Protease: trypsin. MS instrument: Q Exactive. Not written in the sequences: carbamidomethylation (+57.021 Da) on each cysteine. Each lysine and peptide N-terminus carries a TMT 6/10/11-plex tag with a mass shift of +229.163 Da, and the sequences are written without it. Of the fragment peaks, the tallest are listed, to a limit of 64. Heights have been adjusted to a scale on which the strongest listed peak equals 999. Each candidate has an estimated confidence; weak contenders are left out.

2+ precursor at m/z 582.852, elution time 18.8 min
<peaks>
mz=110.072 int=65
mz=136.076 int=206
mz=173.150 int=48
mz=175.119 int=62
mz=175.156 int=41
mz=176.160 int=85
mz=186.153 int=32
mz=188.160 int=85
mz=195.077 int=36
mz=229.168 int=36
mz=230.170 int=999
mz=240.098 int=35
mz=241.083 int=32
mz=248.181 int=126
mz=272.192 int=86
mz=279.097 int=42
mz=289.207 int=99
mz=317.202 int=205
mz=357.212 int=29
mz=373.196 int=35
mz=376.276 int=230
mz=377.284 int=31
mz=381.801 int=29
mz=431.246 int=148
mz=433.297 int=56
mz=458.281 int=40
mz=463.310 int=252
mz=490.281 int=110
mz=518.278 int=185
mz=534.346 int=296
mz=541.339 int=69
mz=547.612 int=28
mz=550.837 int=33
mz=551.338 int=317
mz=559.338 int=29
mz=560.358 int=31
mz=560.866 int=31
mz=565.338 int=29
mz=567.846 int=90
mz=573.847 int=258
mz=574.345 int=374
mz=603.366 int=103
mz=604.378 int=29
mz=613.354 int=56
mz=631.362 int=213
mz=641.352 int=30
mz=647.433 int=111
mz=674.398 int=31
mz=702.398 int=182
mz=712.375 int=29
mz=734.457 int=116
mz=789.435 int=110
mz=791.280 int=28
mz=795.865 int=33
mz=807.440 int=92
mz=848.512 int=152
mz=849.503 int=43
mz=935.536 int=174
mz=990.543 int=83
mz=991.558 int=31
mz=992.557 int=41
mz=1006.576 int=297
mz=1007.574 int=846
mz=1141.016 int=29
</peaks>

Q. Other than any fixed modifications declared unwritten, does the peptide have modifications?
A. No modifications to list.

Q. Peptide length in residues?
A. 7 residues long.

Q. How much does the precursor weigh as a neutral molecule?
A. 1163.689 Da [(m/z − 1.00728) × 2].

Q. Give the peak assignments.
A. 376.276 is y1, 463.310 is y2, 534.346 is y3, 647.433 is y4, 734.457 is y5, 848.512 is y6, 317.202 is b1, 431.246 is b2, 518.278 is b3, 631.362 is b4, 702.398 is b5, 789.435 is b6, 613.354 is b4-H2O, 289.207 is a1, 490.281 is a3, 603.366 is a4, 573.847 is parent-H2O++, 574.345 is parent-NH3++, 230.170 is intact tag

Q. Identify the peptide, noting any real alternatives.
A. SNSLASK, confident

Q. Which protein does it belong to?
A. RasGAP-activating-like protein 1 (Rasal1, Q9Z268), residues 342 to 348; the same sequence is also encoded elsewhere (other genes: 1).